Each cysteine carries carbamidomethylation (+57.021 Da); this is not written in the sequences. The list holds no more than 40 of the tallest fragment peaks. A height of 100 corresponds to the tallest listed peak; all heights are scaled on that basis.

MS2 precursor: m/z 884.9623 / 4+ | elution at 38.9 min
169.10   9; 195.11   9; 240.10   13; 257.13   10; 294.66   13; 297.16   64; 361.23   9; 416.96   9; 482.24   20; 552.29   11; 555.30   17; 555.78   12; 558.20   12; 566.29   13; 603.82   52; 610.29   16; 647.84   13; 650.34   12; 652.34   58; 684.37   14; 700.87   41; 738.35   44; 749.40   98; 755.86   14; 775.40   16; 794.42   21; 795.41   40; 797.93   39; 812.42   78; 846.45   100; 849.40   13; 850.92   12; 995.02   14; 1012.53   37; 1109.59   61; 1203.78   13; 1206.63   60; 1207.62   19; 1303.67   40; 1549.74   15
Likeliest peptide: LGLGSQQQPQQQQQPAQPPPPPPPPQQQQQQK (confidence 90%)
Mods: none | Chemical formula: C153H242N48O49 | Calculated mass: 3535.7920 Da | Precursor error: +7.9 ppm | Share of listed intensity explained: 76% | Bonds covered: 10 of 31 | Source protein: Protein Tob1 (TOB1, P50616) | Protein's organism: Homo sapiens | Observed mass: 3535.820 Da
Explained peaks:
169.10 internal PA
195.11 internal PP
257.13 internal QQ
297.16 internal QPA
482.24 internal QQQP
555.30 y9++
603.82 y10++
610.29 internal PQQQQ
652.34 y11++
684.37 b7
700.87 y12++
749.40 y13++
794.42 b8-H2O
795.41 b8-NH3
797.93 y14++
812.42 b8
846.45 y15++
1012.53 y8
1109.59 y9
1206.63 y10
1303.67 y11

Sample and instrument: The sample was sourced from Homo sapiens. Fragmentation by HCD.